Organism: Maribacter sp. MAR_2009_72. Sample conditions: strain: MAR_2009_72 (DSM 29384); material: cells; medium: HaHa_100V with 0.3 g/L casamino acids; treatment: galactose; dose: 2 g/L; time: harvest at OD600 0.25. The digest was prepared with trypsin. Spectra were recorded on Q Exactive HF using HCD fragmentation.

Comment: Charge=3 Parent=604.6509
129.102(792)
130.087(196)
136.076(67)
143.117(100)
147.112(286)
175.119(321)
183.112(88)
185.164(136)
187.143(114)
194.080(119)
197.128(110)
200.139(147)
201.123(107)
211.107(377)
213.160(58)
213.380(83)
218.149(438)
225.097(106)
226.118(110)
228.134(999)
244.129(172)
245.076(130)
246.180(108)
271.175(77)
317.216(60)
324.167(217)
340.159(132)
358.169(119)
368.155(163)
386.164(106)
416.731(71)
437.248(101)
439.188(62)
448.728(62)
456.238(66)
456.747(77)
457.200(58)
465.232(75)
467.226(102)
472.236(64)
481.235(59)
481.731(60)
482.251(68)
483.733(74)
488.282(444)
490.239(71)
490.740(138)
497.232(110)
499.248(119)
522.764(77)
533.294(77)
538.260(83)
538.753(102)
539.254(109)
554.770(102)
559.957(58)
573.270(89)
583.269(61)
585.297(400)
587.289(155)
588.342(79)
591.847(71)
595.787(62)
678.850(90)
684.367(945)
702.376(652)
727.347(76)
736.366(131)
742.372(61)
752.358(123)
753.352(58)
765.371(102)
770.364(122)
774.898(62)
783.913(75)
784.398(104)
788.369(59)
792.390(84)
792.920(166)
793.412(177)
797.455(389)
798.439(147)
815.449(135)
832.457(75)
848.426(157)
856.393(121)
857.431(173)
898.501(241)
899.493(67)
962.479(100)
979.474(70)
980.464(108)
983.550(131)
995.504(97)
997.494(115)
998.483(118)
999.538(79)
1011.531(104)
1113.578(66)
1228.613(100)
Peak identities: 147.112 y1, 218.149 y2, 317.216 y3, 488.282 y6, 585.297 y7, 684.367 y8, 797.455 y9, 898.501 y10, 999.538 y11, 1113.578 y12, 1228.613 y13, 678.850 y14²⁺, 736.366 y15²⁺, 792.920 y16²⁺, 228.134 b2, 456.238 b4, 129.102 y1-H2O, 130.087 y1-NH3, 201.123 y2-NH3, 783.913 y16-H2O²⁺, 784.398 y16-NH3²⁺, 848.426 y17-NH3²⁺, 211.107 b2-NH3, 448.728 b8-H2O²⁺, 997.494 b9-H2O, 998.483 b9-NH3, 499.248 b9-H2O²⁺, 200.139 a2, 185.164 int. IV-CO, 213.160 int. IV, 244.129 int. DK, 358.169 int. KDN, 472.236 int. IDKD
Proposed sequence: VQIDKDNTTIVN(-nh3)GGGVAK
Estimated confidence: 75%